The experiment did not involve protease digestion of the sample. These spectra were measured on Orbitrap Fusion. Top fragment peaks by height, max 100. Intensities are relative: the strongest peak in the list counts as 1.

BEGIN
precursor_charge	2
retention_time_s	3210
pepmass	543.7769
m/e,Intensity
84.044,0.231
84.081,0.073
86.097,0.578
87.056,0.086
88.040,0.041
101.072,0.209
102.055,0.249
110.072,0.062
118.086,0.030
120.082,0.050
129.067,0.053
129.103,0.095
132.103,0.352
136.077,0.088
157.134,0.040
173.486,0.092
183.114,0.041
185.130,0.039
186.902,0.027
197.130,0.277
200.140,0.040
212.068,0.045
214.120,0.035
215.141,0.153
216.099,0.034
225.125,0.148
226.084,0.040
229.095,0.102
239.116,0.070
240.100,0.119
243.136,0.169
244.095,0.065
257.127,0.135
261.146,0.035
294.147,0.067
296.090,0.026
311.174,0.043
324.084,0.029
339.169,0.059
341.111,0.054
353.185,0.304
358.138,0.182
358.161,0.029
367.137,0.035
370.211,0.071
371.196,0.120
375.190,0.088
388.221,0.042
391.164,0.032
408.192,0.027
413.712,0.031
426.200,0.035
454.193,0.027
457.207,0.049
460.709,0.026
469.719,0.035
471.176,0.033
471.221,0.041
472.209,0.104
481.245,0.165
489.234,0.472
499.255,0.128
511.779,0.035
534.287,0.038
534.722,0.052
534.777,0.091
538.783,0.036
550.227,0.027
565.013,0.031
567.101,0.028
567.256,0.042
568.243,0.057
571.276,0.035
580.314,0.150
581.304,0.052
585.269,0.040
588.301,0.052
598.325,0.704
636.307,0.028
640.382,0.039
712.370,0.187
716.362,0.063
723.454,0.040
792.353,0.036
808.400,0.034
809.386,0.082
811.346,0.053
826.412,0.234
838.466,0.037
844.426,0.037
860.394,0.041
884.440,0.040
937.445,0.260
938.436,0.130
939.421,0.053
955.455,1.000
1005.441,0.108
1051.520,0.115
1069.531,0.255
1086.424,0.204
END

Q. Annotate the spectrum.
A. {"132.103": "y1 +L", "261.146": "y2 +E", "375.190": "y3 +N", "489.234": "y4 +N", "588.301": "y5 +V", "716.362": "y6 +Q", "844.426": "y7 +Q", "243.136": "b2 +EL", "371.196": "b3 +Q", "499.255": "b4 +Q", "598.325": "b5 +V", "712.370": "b6 +N", "826.412": "b7 +N", "955.455": "b8 +E", "358.161": "y3-NH3", "471.221": "y4-H2O", "472.209": "y4-NH3", "571.276": "y5-NH3", "225.125": "b2-H2O", "353.185": "b3-H2O", "481.245": "b4-H2O", "580.314": "b5-H2O", "808.400": "b7-H2O", "809.386": "b7-NH3", "937.445": "b8-H2O", "938.436": "b8-NH3", "102.055": "a1", "215.141": "a2", "534.777": "precursor-H2O²⁺", "214.120": "internal-VN", "216.099": "internal-NE-CO", "226.084": "internal-NE-H2O", "229.095": "internal-NN", "244.095": "internal-NE", "257.127": "internal-QQ", "358.138": "internal-NNE", "370.211": "internal-LQQ", "457.207": "internal-VNNE", "84.044": "imm. E-H2O", "86.097": "imm. L/I", "87.056": "imm. N", "101.072": "imm. Q"}

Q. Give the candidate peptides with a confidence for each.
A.
1. ELQQVNNEL: 99%

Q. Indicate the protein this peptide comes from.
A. Doublecortin domain-containing protein 2 (DCDC2, Q9UHG0), residues 415 to 423.